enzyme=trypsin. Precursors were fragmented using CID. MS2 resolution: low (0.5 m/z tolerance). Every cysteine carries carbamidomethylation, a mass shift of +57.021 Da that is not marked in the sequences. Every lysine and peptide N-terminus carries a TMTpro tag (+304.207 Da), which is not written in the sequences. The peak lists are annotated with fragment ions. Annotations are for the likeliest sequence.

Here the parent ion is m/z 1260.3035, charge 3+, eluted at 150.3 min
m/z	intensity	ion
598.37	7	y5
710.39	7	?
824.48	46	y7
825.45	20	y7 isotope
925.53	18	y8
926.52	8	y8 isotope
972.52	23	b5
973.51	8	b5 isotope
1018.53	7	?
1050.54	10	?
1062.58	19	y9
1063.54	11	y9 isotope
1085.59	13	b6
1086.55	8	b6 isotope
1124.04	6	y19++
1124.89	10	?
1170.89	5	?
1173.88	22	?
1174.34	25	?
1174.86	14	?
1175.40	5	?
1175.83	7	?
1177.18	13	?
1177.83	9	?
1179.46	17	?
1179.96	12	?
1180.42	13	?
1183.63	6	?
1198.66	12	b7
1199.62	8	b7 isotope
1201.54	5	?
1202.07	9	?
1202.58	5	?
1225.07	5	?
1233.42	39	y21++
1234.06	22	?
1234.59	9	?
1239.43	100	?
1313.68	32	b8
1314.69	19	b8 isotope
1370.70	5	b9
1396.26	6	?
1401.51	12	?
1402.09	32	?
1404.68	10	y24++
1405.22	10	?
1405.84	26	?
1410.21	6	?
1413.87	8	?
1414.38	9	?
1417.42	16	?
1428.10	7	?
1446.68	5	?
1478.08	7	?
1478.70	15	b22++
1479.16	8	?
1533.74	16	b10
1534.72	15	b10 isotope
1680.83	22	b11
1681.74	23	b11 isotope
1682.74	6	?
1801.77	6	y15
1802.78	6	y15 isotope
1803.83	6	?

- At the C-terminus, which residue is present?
  Arginine, symbol R.

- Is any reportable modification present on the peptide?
  Yes, this peptide carries oxidation on M19.

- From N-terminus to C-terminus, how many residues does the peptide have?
  The peptide is 29 residues long.

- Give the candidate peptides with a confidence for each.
  LYEFDLIDGYFPTVNYTTM(+15.99)IHTPENPVIR, high

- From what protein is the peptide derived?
  Lanosterol 14-alpha demethylase (CYP51A1, Q16850), residues 475 to 503.

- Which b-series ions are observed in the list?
  b5, b6, b7, b8, b9, b10, b11 and b22.

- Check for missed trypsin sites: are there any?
  There are none.